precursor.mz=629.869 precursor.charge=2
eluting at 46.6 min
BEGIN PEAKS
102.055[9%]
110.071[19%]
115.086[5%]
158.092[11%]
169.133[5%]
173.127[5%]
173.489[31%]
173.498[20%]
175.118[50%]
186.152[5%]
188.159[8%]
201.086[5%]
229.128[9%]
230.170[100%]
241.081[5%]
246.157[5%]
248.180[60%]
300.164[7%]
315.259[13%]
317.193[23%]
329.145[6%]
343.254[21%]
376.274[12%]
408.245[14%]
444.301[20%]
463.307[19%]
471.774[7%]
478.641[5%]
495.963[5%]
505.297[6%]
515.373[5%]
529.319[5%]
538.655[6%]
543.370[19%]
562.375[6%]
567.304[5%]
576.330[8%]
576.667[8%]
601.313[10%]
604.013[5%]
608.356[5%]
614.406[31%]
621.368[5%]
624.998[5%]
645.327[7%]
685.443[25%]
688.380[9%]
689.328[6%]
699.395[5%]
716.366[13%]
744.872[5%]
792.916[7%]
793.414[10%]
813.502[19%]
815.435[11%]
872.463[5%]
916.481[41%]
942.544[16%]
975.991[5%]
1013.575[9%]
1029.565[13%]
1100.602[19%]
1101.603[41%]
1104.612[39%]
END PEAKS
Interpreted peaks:
230.17  intact tag
175.12  y1
916.48  y9
614.41  b4
685.44  b5
317.19  y3
343.25  b1
444.30  b2
543.37  b3
813.50  b6
942.54  b7
716.37  y7
315.26  a1
158.09  y1-17
815.44  y8
229.13  y2-17
102.06  E immonium
1013.58  b8
300.16  y3-17
645.33  y6
329.15  internal AQE
246.16  y2
515.37  a3
Leading candidate: (+229.16)-LTVAAQEAAR (prob. 99%)
Bonds covered: 9 of 9

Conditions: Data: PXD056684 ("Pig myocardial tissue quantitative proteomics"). The biological material was derived from Sus scrofa domesticus. Recorded for this sample: strain: Large White; material: myocardial tissue. Digestion: trypsin. Note that the data were acquired on Orbitrap Fusion with HCD fragmentation.